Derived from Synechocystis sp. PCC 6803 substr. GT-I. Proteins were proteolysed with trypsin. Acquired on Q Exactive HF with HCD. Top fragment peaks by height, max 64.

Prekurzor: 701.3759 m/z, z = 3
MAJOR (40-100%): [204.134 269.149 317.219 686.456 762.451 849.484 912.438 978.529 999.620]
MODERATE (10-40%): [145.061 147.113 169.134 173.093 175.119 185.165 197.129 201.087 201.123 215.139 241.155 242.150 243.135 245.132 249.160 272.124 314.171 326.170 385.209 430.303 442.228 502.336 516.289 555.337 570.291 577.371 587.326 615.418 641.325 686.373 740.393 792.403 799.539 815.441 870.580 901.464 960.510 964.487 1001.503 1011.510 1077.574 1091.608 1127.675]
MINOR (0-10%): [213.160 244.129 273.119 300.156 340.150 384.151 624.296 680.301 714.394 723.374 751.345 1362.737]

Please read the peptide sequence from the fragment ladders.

The 3+ precursor at m/z 701.3759 corresponds to a neutral mass of 2101.106 Da.

Starting from water plus a proton (19.018), the y series reads from the C-terminus:
y1 147.113: +128.095 = K
y2 204.134: +57.021 = G
y3 317.219: +113.085 = L/I
y4 430.303: +113.084 = L/I
y5 577.371: +147.068 = F
y7 762.451: +185.080 = a gap (could be A + N, or G + Q, in either order)
y8 849.484: +87.033 = S
y9 978.529: +129.045 = E
y10 1091.608: +113.079 = L/I
y 1362.737: +271.129 = a gap (could be D + R, in either order)
The whole peptide (MH+) lies 739.38 above the last y ion, matching a gap (residues unknown)

With a proton (1.007) as the starting point, the b ladder from the N-terminus reads:
b2 201.087: +200.080 = a gap (could be A + E, in either order)
b3 314.171: +113.084 = L/I
b4 442.228: +128.057 = Q
b5 570.291: +128.063 = Q
b6 641.325: +71.034 = A
b7 740.393: +99.068 = V
b9 912.438: +172.045 = a gap (could be D + G, in either order)
b10 1011.510: +99.072 = V

So far the sequence reads [200.080]LQQAV[172.045]VLES[185.080]FLLGK, with masses in place of the unread parts. Mass does not tell L from I, so L stands for either.

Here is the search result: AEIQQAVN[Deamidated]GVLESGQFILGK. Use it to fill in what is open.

The gap of 200.080 is AE, calculated 200.080.
The gap of 172.045 is N[Deamidated]G, calculated 172.048.
The gap of 185.080 is GQ, calculated 185.080.
Whole peptide: calculated 2101.106 Da, measured 2101.106.

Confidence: 95%
Identified fragments: internal SG (145.06); y1 (147.11); a2 (173.09); internal VL-CO (185.17); b2 (201.09); y2 (204.13); internal VL (213.16); internal EI-CO (215.14); internal IQ (242.15); internal EI (243.14); internal VN[Deamidated]G (272.12); internal SGQ (273.12); b3 (314.17); y3 (317.22); internal N[Deamidated]GVL (385.21); y4 (430.30); b4 (442.23); b5 (570.29); y5 (577.37); y11-NH3++ (587.33); b6-NH3 (624.30); b6 (641.33); b7-NH3 (723.37); b7 (740.39); y7 (762.45); y8 (849.48); b9 (912.44); y9-H2O (960.51); y9 (978.53); b10 (1011.51); y10 (1091.61); y13 (1362.74)